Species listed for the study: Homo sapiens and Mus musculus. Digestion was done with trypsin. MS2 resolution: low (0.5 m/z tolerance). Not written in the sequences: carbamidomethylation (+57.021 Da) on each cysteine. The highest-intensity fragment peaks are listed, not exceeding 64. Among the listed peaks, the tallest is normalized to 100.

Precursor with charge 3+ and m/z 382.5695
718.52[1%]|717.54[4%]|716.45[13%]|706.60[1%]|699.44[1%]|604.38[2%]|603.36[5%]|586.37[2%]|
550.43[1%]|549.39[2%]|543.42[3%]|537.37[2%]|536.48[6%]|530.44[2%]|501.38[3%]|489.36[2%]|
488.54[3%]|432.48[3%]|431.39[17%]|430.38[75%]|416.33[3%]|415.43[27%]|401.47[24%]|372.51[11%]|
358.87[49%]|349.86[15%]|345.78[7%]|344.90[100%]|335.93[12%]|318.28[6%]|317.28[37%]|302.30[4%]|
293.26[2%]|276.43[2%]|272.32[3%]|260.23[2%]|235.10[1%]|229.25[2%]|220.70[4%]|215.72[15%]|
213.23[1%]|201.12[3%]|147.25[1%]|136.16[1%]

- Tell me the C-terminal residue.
  That is lysine (K).

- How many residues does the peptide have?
  A total of 11 residues.

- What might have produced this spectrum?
  * ALGDVFLLIGK	95%

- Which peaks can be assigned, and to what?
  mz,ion
215.72,y4++
272.32,y5++
293.26,b6-H2O++
302.30,b6++
317.28,y3
349.86,b7-H2O++
358.87,b7++
415.43,b8++
430.38,y4
431.39,y4 iso1
543.42,y5
603.36,b6
604.38,b6 iso1
716.45,b7
717.54,b7 iso1

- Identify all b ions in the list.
  b6, b7 and b8.

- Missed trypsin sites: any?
  Missed cleavages: none.

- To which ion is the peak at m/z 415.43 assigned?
  The peak at m/z 415.43 is b8++: the first 8 residues (ALGDVFLL), charge 2+.

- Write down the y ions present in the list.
  y3, y4 and y5.